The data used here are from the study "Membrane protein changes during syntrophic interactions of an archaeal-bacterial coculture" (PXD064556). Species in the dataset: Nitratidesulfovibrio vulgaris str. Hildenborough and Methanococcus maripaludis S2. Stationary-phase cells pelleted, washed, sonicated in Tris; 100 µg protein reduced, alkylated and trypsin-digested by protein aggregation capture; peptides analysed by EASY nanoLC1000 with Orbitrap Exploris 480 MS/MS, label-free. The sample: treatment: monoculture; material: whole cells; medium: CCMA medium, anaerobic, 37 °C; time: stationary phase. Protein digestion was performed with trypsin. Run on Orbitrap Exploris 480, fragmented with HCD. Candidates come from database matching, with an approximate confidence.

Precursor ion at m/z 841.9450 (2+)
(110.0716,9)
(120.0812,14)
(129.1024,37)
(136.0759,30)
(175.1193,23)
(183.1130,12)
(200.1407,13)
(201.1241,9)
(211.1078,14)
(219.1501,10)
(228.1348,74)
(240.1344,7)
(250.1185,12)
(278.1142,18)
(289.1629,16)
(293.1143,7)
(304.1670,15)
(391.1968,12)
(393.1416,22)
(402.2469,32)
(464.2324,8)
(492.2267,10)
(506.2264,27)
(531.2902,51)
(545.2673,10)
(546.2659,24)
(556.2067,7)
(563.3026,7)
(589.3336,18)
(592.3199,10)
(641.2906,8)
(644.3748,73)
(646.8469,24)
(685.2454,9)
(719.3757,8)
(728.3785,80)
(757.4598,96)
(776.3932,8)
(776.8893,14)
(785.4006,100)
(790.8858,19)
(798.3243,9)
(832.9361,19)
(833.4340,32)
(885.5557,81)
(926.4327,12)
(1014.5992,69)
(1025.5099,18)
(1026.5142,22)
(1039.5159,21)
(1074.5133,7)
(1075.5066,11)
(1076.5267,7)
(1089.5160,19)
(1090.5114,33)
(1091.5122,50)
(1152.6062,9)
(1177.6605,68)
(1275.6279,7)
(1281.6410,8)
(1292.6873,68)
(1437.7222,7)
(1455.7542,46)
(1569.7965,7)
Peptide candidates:
1. INYDYEKLLEINR, high, 99%
Formula: C76H119N19O24 | Precursor mass error: +4.7 ppm | Intensity explained: 75% | Backbone bonds with an ion: 12 of 12 | Neutral mass: 1681.875 Da | Order not shown by the fragments: none
Interpreted peaks: 175.12 y1, 289.16 y2, 402.25 y3, 531.29 y4, 644.37 y5, 757.46 y6, 885.56 y7, 1014.60 y8, 1177.66 y9, 589.33 y9++, 1292.69 y10, 646.85 y10++, 1455.75 y11, 728.38 y11++, 1569.80 y12, 785.40 y12++, 228.13 b2, 391.20 b3, 506.23 b4, 926.43 b7, 1039.52 b8, 1152.61 b9, 1281.64 b10, 719.38 y11-H2O++, 776.39 y12-H2O++, 776.89 y12-NH3++, 211.11 b2-NH3, 200.14 a2, 832.94 precursor-H2O++, 833.43 precursor-NH3++, 250.12 NY-CO internal, 278.11 NY internal, 293.11 YE internal, 393.14 NYD internal, 556.21 NYDY internal, 136.08 immonium Y